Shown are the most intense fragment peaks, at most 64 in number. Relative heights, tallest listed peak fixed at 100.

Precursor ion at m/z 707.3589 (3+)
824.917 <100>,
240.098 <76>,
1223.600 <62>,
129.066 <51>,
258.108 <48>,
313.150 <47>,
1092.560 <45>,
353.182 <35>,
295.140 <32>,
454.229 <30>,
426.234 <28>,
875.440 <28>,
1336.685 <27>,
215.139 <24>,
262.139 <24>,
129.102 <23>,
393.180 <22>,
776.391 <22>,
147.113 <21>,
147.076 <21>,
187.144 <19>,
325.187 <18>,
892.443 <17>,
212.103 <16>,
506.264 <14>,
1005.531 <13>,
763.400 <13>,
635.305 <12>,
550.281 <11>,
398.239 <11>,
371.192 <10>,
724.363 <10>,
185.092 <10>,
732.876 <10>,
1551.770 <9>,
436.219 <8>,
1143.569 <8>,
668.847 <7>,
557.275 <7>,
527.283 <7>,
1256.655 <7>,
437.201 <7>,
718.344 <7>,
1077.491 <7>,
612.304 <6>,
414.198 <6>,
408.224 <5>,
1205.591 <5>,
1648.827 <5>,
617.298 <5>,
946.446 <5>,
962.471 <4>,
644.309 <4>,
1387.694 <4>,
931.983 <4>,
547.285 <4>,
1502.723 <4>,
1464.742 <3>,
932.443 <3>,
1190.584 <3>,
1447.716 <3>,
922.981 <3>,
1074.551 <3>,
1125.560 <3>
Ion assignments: 147.113 y1 | 262.139 y2 | 393.180 y3 | 506.264 y4 | 635.305 y5 | 763.400 y6 | 892.443 y7 | 1005.531 y8 | 1092.560 y9 | 1223.600 y10 | 612.304 y10^2+ | 1336.685 y11 | 668.847 y11^2+ | 1464.742 y12 | 732.876 y12^2+ | 1551.770 y13 | 776.391 y13^2+ | 1648.827 y14 | 824.917 y14^2+ | 875.440 y15^2+ | 931.983 y16^2+ | 258.108 b2 | 371.192 b3 | 129.102 y1-H2O | 617.298 y5-H2O | 1074.551 y9-H2O | 1205.591 y10-H2O | 1447.716 y12-NH3 | 724.363 y12-NH3^2+ | 922.981 y16-H2O^2+ | 240.098 b2-H2O | 353.182 b3-H2O | 454.229 b4-H2O | 185.092 int(PS) | 187.144 int(LT-CO) | 215.139 int(LT) | 295.140 int(PSQ-H2O) | 313.150 int(PSQ) | 414.198 int(TPSQ) | 426.234 int(PSQI) | 557.275 int(PSQIM) | 644.309 int(PSQIMS)
Possible peptides: {"EQLTPSQIMSLEKEIMDK": "99%"}
Modified residues: none
Molecular formula: C90H154N22O32S2
Precursor mass error: +0.4 ppm
Organism: Homo sapiens
Order taken from the database: E1-Q2

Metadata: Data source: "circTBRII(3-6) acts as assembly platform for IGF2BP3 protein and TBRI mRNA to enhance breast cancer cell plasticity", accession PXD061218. The sample was sourced from Homo sapiens. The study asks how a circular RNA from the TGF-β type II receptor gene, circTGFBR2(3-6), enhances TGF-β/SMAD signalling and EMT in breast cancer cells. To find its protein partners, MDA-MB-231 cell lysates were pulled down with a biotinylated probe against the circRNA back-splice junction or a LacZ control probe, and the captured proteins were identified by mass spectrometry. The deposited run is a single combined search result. Protease for the digest: trypsin. Precursors were fragmented using HCD; instrument: Orbitrap Exploris 480.